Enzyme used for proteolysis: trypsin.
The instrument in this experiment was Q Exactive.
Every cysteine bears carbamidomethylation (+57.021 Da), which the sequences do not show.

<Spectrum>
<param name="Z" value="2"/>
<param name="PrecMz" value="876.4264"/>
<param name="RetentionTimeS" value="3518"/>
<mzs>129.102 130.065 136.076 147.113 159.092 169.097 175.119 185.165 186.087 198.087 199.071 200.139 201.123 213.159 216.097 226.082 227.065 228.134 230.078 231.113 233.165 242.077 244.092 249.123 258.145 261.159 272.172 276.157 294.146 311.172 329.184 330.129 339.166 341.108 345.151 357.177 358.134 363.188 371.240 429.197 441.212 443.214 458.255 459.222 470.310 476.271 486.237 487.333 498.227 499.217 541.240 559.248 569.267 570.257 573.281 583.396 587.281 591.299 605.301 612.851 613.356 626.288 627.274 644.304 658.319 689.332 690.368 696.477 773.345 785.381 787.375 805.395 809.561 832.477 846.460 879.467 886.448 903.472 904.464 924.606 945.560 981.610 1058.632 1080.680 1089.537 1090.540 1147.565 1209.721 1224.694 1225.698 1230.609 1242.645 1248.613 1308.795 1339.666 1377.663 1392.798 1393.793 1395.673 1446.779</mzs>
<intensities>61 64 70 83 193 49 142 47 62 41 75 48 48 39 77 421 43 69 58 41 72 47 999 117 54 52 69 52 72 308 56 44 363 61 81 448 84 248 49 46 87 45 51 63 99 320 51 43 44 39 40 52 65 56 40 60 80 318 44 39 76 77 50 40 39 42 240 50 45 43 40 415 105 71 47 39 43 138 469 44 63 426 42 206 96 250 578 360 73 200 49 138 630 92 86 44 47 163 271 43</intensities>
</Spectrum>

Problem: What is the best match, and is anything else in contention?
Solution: ENLFTGWVDVDLSEK (firm)

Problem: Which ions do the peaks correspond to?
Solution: y(1) 147.113; y(2) 276.157; y(3) 363.188; y(4) 476.271; y(5) 591.299; y(6) 690.368; y(7) 805.395; y(8) 904.464; y(9) 1090.540; y(10) 1147.565; y(11) 1248.613; y(12) 1395.673; b(2) 244.092; b(3) 357.177; y(1)-H2O 129.102; y(2)-H2O 258.145; y(8)-H2O 886.448; y(11)-H2O 1230.609; y(12)-H2O 1377.663; b(2)-H2O 226.082; b(2)-NH3 227.065; b(3)-H2O 339.166; b(4)-H2O 486.237; b(5)-H2O 587.281; b(6)-H2O 644.304; a(2) 216.097; a(3) 329.184; int. NL-CO 200.139; int. LS 201.123; int. NL 228.134; int. FT-H2O 231.113; int. LF-CO 233.165; int. FT 249.123; int. LF 261.159; int. DVD 330.129; int. VDVD 429.197; int. DVDL 443.214; Imm-W 159.092

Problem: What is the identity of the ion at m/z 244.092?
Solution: The peak at m/z 244.092 is assigned to b(2), which represents the first 2 residues (EN), charge 1+.

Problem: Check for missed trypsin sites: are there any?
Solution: There are none.

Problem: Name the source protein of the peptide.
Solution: 2,3-bisphosphoglycerate-dependent phosphoglycerate mutase (gpmA, Q0RS35), residues 17 to 31.